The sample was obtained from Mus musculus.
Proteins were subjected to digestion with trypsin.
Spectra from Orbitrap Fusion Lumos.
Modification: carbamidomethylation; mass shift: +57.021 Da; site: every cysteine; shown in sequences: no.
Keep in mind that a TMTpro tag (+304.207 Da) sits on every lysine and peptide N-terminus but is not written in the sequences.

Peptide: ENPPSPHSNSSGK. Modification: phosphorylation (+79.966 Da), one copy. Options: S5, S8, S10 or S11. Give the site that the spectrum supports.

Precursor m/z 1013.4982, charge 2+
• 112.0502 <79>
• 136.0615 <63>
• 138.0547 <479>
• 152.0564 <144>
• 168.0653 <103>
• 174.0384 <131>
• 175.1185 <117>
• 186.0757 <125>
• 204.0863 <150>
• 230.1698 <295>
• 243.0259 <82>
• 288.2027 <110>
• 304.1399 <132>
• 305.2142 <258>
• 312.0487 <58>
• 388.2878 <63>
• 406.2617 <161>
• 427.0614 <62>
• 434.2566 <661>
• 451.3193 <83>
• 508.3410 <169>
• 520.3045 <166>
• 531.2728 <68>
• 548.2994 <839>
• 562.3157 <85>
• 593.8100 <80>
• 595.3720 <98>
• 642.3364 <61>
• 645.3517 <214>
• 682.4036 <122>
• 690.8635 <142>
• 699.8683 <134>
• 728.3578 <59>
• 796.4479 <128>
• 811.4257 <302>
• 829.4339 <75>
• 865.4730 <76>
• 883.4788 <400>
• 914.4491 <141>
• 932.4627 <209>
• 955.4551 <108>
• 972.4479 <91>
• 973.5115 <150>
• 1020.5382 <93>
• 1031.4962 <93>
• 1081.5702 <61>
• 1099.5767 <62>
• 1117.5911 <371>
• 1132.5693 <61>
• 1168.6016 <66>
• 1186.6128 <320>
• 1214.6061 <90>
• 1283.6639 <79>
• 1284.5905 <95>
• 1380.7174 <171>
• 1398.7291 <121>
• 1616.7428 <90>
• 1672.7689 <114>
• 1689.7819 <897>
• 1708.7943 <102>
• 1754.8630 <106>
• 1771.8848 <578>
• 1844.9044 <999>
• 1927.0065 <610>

The modification is assigned to S5: ENPPS[Phospho]PHSNSSGK. Placement on S5 fits y6 at 883.4788, y7 at 1020.5382 and y8 at 1117.5911; placement on S8 does not. The fragment evidence, y5 at 796.4479, y6 at 883.4788 and y8 at 1117.5911, agrees with S5 but not with S10. There is a fit between y5 at 796.4479, y6 at 883.4788 and y8 at 1117.5911 and S5, and none between y5 at 796.4479, y6 at 883.4788 and y8 at 1117.5911 and S11.

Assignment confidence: 99%
Peak labels: {"intact tag": 305.2142, "a1": 406.2617, "b1": 434.2566, "y1": 451.3193, "y2": 508.3410, "a2": 520.3045, "b2-NH3": 531.2728, "b2": 548.2994, "y9-H3PO4++": 593.8100, "y3": 595.3720, "y10-H3PO4++": 642.3364, "b3": 645.3517, "y4": 682.4036, "y11-H3PO4++": 690.8635, "y5": 796.4479, "b5-H3PO4": 811.4257, "y6-H2O": 865.4730, "y6": 883.4788, "y7": 1020.5382, "y8-H2O": 1099.5767, "y8": 1117.5911, "b8-H3PO4": 1132.5693, "y9-H3PO4": 1186.6128, "y10-H3PO4": 1283.6639, "y9": 1284.5905, "y11-H3PO4": 1380.7174}